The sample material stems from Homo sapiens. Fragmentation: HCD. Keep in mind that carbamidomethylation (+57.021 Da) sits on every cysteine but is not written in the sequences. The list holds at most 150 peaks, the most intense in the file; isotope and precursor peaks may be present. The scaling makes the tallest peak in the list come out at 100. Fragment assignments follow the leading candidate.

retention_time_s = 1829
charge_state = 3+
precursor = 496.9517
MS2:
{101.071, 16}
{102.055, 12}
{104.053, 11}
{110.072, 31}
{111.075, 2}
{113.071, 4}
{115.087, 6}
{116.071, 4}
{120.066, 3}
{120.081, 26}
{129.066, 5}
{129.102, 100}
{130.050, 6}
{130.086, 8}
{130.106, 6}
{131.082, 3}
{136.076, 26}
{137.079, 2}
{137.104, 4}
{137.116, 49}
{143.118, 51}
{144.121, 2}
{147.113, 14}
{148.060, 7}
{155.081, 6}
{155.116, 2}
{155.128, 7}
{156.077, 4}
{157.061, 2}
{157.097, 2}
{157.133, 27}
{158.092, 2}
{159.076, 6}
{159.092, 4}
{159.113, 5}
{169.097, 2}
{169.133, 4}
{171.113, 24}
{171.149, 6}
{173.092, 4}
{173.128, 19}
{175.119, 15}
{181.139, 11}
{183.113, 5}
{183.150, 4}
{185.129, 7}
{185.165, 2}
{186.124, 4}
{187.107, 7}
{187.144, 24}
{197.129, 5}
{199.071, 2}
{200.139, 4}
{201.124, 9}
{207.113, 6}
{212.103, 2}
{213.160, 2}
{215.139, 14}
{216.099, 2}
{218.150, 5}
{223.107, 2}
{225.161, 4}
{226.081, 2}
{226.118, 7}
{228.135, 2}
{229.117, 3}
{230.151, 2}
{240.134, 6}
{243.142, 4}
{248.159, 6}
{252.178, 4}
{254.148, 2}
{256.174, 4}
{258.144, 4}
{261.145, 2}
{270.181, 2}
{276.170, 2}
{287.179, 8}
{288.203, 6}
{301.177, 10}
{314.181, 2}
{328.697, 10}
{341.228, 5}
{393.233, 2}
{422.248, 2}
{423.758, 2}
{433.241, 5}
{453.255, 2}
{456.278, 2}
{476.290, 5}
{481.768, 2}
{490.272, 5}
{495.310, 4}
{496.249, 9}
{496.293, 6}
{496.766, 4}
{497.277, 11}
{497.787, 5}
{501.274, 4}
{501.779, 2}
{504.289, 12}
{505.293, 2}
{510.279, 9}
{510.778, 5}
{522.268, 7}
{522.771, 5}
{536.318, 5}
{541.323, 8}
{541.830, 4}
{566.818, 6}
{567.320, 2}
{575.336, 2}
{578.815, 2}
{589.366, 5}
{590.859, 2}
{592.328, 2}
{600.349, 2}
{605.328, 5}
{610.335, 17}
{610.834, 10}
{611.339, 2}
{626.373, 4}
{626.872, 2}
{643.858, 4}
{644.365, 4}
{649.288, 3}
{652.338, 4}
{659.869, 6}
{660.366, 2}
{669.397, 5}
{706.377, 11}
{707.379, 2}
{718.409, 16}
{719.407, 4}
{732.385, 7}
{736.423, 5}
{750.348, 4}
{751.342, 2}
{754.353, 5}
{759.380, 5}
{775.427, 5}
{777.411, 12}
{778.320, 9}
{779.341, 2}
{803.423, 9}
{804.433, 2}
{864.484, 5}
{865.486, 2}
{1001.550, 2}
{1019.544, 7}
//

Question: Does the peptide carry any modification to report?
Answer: No.

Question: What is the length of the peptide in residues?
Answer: 16 residues long.

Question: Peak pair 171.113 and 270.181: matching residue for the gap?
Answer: The residue matching the gap of 99.068 is valine (V), residue mass 99.068.

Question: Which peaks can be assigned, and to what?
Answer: 147.113 = y1; 218.150 = y2; 433.241 = y4; 605.328 = y6; 706.377 = y7; 777.411 = y8; 453.255 = y9²⁺; 481.768 = y10²⁺; 1019.544 = y11; 510.279 = y11²⁺; 566.818 = y12²⁺; 610.335 = y13²⁺; 659.869 = y14²⁺; 171.113 = b2; 270.181 = b3; 129.102 = y1-H2O; 130.086 = y1-NH3; 200.139 = y2-H2O; 201.124 = y2-NH3; 501.274 = y11-H2O²⁺; 143.118 = a2; 228.135 = internal-LGG; 240.134 = internal-SLG-H2O; 258.144 = internal-SLG; 314.181 = internal-GGKA; 101.071 = Imm-Q; 130.106 = y1-H2O isotope; 144.121 = a2 isotope; 501.779 = y11-H2O²⁺ isotope; 510.778 = y11²⁺ isotope; 567.320 = y12²⁺ isotope; 610.834 = y13²⁺ isotope; 611.339 = y13²⁺ 2nd isotope; 660.366 = y14²⁺ isotope; 707.379 = y7 isotope

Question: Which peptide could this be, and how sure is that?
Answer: GLVSLGGKATTASQAK (confident)

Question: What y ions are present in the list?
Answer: y1, y2, y4, y6, y7, y8, y9, y10, y11, y12, y13 and y14.